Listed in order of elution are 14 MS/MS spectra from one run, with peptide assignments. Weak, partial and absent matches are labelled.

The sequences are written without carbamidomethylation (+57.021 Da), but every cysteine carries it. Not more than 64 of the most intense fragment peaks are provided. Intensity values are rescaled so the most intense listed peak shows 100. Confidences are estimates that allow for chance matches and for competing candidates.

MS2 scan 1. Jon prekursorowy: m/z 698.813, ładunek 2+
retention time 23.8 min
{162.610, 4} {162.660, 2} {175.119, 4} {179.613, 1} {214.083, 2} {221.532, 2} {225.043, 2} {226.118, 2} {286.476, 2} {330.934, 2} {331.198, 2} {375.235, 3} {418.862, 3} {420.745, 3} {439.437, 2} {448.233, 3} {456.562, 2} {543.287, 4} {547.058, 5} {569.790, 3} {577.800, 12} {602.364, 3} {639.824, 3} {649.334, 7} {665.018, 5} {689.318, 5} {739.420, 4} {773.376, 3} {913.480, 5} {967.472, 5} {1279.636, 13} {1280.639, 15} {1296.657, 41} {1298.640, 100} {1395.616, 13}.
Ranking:
  SGS(+79.97)TASSHNISLR | 80%
  S(+79.97)GSTASSHNISLR | 5%
Positional isomers that this scan does not fully resolve.
Protein: Brefeldin A-inhibited guanine nucleotide-exchange protein 3 isoform X1 (arfgef3, A0A6P6L9V7)
Assigned peaks (top candidate): 175.119 is y1+, 214.083 is b3-H3PO4+, 375.235 is y3+, 543.287 is y10++, 577.800 is y11-H3PO4++, 602.364 is y5+, 739.420 is y6+, 913.480 is y8+

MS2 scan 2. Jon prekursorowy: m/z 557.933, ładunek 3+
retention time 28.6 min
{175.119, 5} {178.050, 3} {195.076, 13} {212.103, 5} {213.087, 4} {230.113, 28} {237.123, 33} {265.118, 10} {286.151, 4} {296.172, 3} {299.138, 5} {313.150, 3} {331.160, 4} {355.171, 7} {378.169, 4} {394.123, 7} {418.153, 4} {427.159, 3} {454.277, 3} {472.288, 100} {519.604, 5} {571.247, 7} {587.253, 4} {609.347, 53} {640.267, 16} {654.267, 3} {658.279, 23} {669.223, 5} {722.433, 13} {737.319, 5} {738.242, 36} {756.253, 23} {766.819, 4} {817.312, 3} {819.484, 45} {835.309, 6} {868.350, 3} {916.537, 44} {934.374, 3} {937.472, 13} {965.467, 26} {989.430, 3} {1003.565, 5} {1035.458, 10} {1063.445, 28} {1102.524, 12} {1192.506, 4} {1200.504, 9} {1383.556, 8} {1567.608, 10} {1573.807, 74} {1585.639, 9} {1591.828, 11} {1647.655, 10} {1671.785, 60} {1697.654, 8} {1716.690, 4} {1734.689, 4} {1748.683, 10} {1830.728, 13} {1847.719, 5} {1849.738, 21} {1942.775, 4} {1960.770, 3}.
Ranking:
  RES(+79.97)SESPPIHPLSR | 70%
  RESS(+79.97)ESPPIHPLSR | 30%
Positional isomers that this scan does not fully resolve.
Protein: Band 4.1-like protein 1 isoform X1 (LOC113041097, A0A6P6J4W6)
Assigned peaks (top candidate): 175.119 is y1+, 286.151 is b2+, 296.172 is y5-H2O++, 355.171 is b3-H3PO4+, 378.169 is b7-H3PO4++, 418.153 is b7-H2O++, 427.159 is b7++, 454.277 is y4-H2O+, 472.288 is y4+, 571.247 is b5-H3PO4+, 609.347 is y5+, 658.279 is b6-H3PO4+, 669.223 is b5+, 722.433 is y6+, 738.242 is b6-H2O+, 756.253 is b6+, 819.484 is y7+, 916.537 is y8+, 965.467 is b9-H3PO4+, 1003.565 is y9+, 1035.458 is a9+, 1063.445 is b9+, 1102.524 is b10-H3PO4+, 1200.504 is b10+, 1671.785 is p+

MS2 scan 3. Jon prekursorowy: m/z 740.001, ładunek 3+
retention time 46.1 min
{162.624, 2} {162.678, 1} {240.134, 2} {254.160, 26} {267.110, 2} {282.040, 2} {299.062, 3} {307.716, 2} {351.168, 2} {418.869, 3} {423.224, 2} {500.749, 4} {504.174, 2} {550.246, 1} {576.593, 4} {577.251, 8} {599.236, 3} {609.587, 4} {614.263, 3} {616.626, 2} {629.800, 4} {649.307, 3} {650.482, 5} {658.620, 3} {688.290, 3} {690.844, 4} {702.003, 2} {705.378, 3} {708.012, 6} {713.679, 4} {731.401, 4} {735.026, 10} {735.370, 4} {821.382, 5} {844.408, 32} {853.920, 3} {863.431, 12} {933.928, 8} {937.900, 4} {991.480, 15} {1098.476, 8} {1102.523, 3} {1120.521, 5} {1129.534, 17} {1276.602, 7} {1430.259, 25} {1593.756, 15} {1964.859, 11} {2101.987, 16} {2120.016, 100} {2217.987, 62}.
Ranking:
  RPS(+79.97)GVPESAHEFPCHGFVK | 90%
Explained intensity: 48%; Protein: Antihemorrhagic factor cHLP-B (ahsg1, A0A6P6J1V4); Order not fixed by the main ion series: R1-P2, S3-V5, P6-H10, P13-K19
Assigned peaks: 254.160 is b2+, 500.749 is b10-H3PO4++, 577.251 is b5+, 614.263 is b11++, 705.378 is b7-H3PO4+, 821.382 is y14++, 844.408 is y7+, 863.431 is b9-H3PO4+, 933.928 is y17-H3PO4++, 991.480 is y8+, 1098.476 is b10+, 1102.523 is y9-H2O+, 1120.521 is y9+, 1129.534 is b11-H3PO4+, 1276.602 is b12-H3PO4+, 1964.859 is y17+, 2217.987 is p+

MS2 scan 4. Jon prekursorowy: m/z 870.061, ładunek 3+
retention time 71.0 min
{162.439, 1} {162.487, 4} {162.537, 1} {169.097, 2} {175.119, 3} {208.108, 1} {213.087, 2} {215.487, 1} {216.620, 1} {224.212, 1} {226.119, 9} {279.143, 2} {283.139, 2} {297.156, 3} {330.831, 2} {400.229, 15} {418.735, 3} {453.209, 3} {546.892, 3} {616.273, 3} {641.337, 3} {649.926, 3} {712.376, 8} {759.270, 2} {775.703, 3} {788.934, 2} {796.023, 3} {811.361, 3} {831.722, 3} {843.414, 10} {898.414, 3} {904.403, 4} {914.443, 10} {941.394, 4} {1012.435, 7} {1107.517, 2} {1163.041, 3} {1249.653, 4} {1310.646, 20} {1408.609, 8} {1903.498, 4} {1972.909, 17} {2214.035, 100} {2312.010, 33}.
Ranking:
  APQPGSPNYCKPDALAMATAS(+79.97)PQR | 75%
  APQPGSPNYCKPDALAMAT(+79.97)ASPQR | 10%
Positional isomers that this scan does not fully resolve.
Assigned peaks (top candidate): 169.097 is b2+, 175.119 is y1+, 213.087 is int(PD), 226.119 is int(PQ), 279.143 is b3-H2O+, 283.139 is int(QPG), 297.156 is b3+, 400.229 is y3+, 453.209 is int(PGSPN), 616.273 is int(PGSPNY), 641.337 is y6-H3PO4+, 712.376 is y7-H3PO4+, 843.414 is y8-H3PO4+, 914.443 is y9-H3PO4+, 941.394 is y8+, 1012.435 is y9+, 1310.646 is y13-H3PO4+, 1408.609 is y13+, 1972.909 is y18-H3PO4+, 2214.035 is y21-H3PO4+, 2312.010 is y21+

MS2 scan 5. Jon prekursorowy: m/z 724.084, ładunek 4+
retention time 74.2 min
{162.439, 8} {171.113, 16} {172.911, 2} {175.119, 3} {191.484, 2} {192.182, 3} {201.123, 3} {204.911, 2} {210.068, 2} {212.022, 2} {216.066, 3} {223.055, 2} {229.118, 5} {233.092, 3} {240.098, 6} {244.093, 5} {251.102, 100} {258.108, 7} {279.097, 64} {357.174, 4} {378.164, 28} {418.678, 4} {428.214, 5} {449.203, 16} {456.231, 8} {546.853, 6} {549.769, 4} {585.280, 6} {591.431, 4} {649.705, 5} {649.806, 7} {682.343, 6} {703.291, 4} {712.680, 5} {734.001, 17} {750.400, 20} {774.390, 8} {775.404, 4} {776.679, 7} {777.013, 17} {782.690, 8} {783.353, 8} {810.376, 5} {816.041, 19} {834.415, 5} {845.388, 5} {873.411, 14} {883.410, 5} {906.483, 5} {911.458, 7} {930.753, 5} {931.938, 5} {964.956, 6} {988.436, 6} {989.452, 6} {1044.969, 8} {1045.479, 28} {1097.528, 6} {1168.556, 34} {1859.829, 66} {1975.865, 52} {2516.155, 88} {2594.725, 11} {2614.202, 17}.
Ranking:
  DYVAVEQLDGDNKYDAGEHGLQEAEK | 90%
Explained intensity: 57%; Order not fixed by the main ion series: D1-Y2, E6-Q7, D9-D15, G17-E18, G20-K26
Assigned peaks: 171.113 is int(VA), 201.123 is int(VE-CO), 229.118 is int(VE), 240.098 is int(EQ-H2O), 244.093 is int(DAG), 251.102 is a2+, 258.108 is int(EQ), 279.097 is b2+, 357.174 is int(VEQ), 378.164 is b3+, 428.214 is int(AVEQ), 449.203 is b4+, 456.231 is y8++, 774.390 is y7+, 782.690 is y21+++, 911.458 is y8+, 988.436 is y18++, 1044.969 is y19++, 1097.528 is y10+, 1168.556 is y11+, 1975.865 is y18+, 2516.155 is y23+

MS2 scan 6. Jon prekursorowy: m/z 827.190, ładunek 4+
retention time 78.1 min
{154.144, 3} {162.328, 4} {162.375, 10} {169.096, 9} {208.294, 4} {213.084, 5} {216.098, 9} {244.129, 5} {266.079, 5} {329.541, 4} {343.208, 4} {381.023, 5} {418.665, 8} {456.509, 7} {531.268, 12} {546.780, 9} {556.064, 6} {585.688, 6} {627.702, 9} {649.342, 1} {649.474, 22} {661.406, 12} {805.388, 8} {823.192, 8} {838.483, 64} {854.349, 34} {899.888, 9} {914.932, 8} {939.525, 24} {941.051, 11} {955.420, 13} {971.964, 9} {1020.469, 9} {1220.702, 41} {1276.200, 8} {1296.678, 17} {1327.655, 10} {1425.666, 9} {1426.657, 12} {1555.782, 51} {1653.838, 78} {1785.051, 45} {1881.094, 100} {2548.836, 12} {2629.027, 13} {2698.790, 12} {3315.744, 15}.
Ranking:
  (-17.03)-QRPPS(+79.97)PQPSATSKPPPIQKPALTPTGPPTLR | 60%
Assigned peaks: 169.096 is int(PA), 531.268 is b5-H3PO4+, 627.702 is y18+++, 661.406 is int(PPPIQK), 838.483 is y8+, 854.349 is b7+, 939.525 is y9+, 941.051 is y18++, 1220.702 is y12+, 1425.666 is b13+, 1426.657 is b13+ isotope, 1881.094 is y18+

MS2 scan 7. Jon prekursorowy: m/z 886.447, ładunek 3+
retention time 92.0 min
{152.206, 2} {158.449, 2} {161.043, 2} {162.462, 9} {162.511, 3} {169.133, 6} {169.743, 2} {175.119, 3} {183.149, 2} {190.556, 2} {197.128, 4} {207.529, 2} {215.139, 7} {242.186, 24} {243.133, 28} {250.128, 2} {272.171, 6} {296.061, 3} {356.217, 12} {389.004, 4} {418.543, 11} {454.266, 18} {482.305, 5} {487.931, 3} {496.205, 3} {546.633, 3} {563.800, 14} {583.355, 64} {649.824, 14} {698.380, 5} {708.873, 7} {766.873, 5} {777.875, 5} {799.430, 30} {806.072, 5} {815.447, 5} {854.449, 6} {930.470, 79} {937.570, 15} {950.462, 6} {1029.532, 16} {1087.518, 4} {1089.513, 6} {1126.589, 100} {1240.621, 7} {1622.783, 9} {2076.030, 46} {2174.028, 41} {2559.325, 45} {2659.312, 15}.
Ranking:
  LELKPIDKS(+79.97)PESNPVMTDTPIPR | 70%
  LELKPIDKSPES(+79.97)NPVMTDTPIPR | 25%
Positional isomers that this scan does not fully resolve.
Protein: Neogenin-like isoform X1 (LOC113051797, A0A6P6KHK8)
Assigned peaks (top candidate): 169.133 is int(PV-CO), 175.119 is y1+, 197.128 is int(PV), 215.139 is a2+, 242.186 is int(LK), 243.133 is b2+, 272.171 is y2+, 356.217 is b3+, 454.266 is int(KPID), 482.305 is y4+, 563.800 is y10++, 583.355 is y5+, 698.380 is y6+, 799.430 is y7+, 815.447 is b15-H3PO4++, 930.470 is y8+, 937.570 is b8+, 1029.532 is y9+, 1087.518 is y19++, 1126.589 is y10+, 1240.621 is y11+, 1622.783 is y15-H3PO4+, 2076.030 is y19-H3PO4+, 2174.028 is y19+

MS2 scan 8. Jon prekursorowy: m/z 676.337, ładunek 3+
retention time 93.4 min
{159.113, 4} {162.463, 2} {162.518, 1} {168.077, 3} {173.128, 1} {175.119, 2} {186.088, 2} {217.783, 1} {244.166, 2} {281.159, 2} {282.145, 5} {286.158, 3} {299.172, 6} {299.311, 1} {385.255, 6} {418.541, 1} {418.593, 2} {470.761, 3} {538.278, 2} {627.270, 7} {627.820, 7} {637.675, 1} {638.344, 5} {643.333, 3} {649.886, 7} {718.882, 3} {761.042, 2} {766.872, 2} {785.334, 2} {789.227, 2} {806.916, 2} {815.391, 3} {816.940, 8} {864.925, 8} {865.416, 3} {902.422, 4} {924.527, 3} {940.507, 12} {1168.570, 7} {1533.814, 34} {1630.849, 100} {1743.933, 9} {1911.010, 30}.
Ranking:
  QGLPPRVPS(+79.97)LSGDEEPLR | 90%
  QGLPPRVPSLS(+79.97)GDEEPLR | 5%
Positional isomers that this scan does not fully resolve.
Explained intensity: 59%; Protein: IQ motif and Sec7 domain ArfGEF 1a isoform X1 (iqsec1a, A0A6P6MMP6); Order not fixed by the main ion series: Q1-G2, P4-L10, G12-E15, P16-L17
Assigned peaks (top candidate): 168.077 is b2-H2O+, 175.119 is y1+, 186.088 is b2+, 281.159 is b3-H2O+, 282.145 is b3-NH3+, 299.172 is b3+, 385.255 is y3+, 718.882 is y13-H3PO4++, 815.391 is y7+, 864.925 is y15++, 902.422 is y8+, 1533.814 is y14-H3PO4+, 1630.849 is y15-H3PO4+, 1743.933 is y16-H3PO4+

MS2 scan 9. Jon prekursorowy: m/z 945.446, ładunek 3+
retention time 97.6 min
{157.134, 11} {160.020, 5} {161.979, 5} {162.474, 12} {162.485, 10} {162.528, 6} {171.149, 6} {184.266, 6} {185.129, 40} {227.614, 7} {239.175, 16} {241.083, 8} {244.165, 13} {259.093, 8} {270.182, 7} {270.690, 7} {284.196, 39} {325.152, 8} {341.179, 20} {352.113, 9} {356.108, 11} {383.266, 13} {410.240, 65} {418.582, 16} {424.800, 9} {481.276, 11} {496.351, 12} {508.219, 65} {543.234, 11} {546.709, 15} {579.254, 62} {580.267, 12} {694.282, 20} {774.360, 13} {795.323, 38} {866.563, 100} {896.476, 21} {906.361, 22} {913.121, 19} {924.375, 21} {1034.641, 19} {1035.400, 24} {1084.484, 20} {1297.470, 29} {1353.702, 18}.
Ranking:
  LAVVLEKLPSASAEEDEEETDAPS(+79.97)PK | 99%
Explained intensity: 69%; Protein: Chromosomal protein D1 (LOC113062158, A0A6P6LSW3); Order not fixed by the main ion series: L1-A2, E6-L8, P9-E15, D16-E18, P23-S24, P25-K26
Assigned peaks: 157.134 is a2+, 185.129 is b2+, 241.083 is int(EE-H2O), 244.165 is y2+, 259.093 is int(EE), 270.182 is int(AVV), 284.196 is b3+, 383.266 is b4+, 410.240 is y4-H3PO4+, 481.276 is y5-H3PO4+, 496.351 is b5+, 508.219 is y4+, 579.254 is y5+, 694.282 is y6+, 795.323 is y7+, 866.563 is b8+, 906.361 is y8-H2O+, 924.375 is y8+, 1035.400 is y9-H2O+, 1084.484 is y10-H3PO4+, 1297.470 is y11+

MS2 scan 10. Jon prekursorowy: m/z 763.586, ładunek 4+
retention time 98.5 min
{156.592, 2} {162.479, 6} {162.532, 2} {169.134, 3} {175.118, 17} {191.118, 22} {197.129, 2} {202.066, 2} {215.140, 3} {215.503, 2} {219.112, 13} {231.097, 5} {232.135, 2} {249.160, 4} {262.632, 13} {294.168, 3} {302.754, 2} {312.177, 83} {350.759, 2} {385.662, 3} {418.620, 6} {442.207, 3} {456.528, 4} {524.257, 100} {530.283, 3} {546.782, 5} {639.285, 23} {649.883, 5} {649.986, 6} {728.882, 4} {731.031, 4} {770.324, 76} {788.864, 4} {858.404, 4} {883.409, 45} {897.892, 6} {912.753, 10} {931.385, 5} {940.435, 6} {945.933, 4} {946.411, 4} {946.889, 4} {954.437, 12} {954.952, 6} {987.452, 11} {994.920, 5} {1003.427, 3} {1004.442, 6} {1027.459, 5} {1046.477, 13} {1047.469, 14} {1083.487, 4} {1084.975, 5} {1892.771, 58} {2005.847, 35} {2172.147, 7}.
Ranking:
  AFYDS(+79.97)EEERKVEQSNLYIMDPDHR | 45%
  AFYDSEEERKVEQS(+79.97)NLYIMDPDHR | 40%
Positional isomers that this scan does not fully resolve.
Protein: AP-3 complex subunit beta (LOC113075115, A0A6P6N5P4)
Assigned peaks (top candidate): 156.592 is y2++, 175.118 is y1+, 191.118 is a2+, 219.112 is b2+, 262.632 is y4++, 294.168 is y2-H2O+, 312.177 is y2+, 385.662 is y6++, 442.207 is y7++, 524.257 is y4+, 639.285 is y5+, 770.324 is y6+, 883.409 is y7+, 897.892 is b15-H3PO4++, 946.889 is b15++, 954.437 is b16-H3PO4++, 994.920 is b16-NH3++, 1003.427 is b16++, 1046.477 is y8+, 1892.771 is b15+, 2005.847 is b16+

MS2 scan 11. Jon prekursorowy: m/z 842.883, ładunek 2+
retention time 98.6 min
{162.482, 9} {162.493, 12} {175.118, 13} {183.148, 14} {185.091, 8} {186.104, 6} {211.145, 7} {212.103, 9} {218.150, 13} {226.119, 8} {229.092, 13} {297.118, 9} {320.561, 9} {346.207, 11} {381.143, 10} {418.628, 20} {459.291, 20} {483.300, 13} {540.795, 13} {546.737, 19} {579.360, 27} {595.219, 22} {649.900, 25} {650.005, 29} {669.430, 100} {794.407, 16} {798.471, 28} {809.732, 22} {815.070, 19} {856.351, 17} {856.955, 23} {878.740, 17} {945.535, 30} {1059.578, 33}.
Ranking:
  NNS(+79.97)TENFEPILQAK | 60%
  NNST(+79.97)ENFEPILQAK | 35%
Positional isomers that this scan does not fully resolve.
Protein: Cationic amino acid transporter 3 (LOC113114159, A0A6P6QTK3)
Assigned peaks (top candidate): 218.150 is y2+, 229.092 is b2+, 346.207 is y3+, 459.291 is y4+, 669.430 is y6+, 798.471 is y7+, 945.535 is y8+, 1059.578 is y9+

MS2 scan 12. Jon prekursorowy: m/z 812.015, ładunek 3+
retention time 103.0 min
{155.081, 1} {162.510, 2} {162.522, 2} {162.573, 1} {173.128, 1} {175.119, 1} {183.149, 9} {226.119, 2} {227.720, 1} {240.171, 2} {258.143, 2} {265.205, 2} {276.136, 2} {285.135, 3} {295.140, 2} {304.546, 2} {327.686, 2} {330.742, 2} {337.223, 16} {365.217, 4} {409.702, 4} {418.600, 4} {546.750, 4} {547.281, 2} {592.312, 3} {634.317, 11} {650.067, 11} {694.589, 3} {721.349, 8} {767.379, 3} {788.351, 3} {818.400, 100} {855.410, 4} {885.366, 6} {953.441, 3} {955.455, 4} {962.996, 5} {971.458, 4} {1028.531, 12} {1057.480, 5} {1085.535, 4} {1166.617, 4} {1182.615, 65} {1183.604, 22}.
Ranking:
  S(+79.97)ASTS(+79.97)PSQAFQPGPIPSSGAGSQK | 20%
  SASTS(+79.97)PS(+79.97)QAFQPGPIPSSGAGSQK | 15%
  SAS(+79.97)TS(+79.97)PSQAFQPGPIPSSGAGSQK | 15%
  SAST(+79.97)S(+79.97)PSQAFQPGPIPSSGAGSQK | 10%
Positional isomers that this scan does not fully resolve.
Assigned peaks (top candidate): 155.081 is int(PG), 226.119 is int(QP), 258.143 is y2-NH3+, 276.136 is int(FQ), 365.217 is int(PGPI), 409.702 is y9++, 547.281 is y6+, 634.317 is y7+, 721.349 is y8+, 818.400 is y9+, 1028.531 is y11+, 1182.615 is y13+

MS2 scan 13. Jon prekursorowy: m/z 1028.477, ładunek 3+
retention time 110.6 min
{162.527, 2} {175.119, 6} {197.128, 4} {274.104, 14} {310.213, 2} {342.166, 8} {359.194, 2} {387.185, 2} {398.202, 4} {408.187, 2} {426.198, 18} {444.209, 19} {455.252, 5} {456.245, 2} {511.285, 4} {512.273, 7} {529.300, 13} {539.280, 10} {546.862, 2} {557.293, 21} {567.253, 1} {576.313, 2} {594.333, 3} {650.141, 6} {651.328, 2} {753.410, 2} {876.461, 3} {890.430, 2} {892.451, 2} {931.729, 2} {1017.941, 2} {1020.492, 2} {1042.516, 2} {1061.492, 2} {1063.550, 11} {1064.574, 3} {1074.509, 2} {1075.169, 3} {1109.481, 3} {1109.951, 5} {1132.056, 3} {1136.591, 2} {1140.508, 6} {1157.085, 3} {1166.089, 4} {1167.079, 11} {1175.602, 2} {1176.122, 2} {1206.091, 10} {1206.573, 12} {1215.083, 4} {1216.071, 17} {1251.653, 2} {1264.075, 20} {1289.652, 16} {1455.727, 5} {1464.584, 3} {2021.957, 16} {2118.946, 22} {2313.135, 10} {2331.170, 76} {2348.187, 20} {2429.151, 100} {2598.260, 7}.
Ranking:
  TGDLGIPVIPEDRS(+79.97)PS(+79.97)PEPIYNSEGKR | 90%
Explained intensity: 47%; Protein: Branchpoint-bridging protein (sf1, A0A6P6KJ38); Order not fixed by the main ion series: T1-D3, P7-V8, P10-S16, P17-E18, P19-N22, S23-K26
Assigned peaks: 175.119 is y1+, 197.128 is int(PV), 274.104 is b3+, 310.213 is int(IPV), 359.194 is a4+, 387.185 is b4+, 426.198 is b5-H2O+, 444.209 is b5+, 529.300 is a6+, 539.280 is b6-H2O+, 557.293 is b6+, 576.313 is y5+, 753.410 is b8+, 1063.550 is y9+, 1109.481 is y18++, 1215.083 is y21-H3PO4++, 1264.075 is y21++, 1289.652 is y11+, 1455.727 is y13-H3PO4+, 2429.151 is y21-H3PO4+

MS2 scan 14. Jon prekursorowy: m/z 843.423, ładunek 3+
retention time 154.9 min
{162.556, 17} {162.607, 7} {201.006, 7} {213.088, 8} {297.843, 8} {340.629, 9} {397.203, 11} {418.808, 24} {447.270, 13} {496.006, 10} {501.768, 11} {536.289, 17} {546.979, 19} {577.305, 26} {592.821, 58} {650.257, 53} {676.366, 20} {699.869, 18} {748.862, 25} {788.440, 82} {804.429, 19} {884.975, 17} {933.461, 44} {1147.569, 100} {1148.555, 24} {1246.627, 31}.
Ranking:
  KASRYS(+79.97)IPDLAVDVEQVMGLEK | 60%
  KAS(+79.97)RYSIPDLAVDVEQVMGLEK | 30%
Positional isomers that this scan does not fully resolve.
Assigned peaks (top candidate): 213.088 is int(PD), 577.305 is y5+, 592.821 is b11-H3PO4++, 676.366 is y6+, 699.869 is b13-H3PO4++, 748.862 is b13++, 788.440 is b7-H3PO4+, 804.429 is y7+, 933.461 is y8+, 1147.569 is y10+, 1246.627 is y11+

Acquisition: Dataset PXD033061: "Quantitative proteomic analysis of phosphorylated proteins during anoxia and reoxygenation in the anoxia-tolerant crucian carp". The sample was prepared from Carassius carassius. Recorded for this sample: material: brain; extract: phosphopeptides (TiO2 enrichment). Proteins were subjected to digestion with trypsin. Acquisition was done on Q Exactive.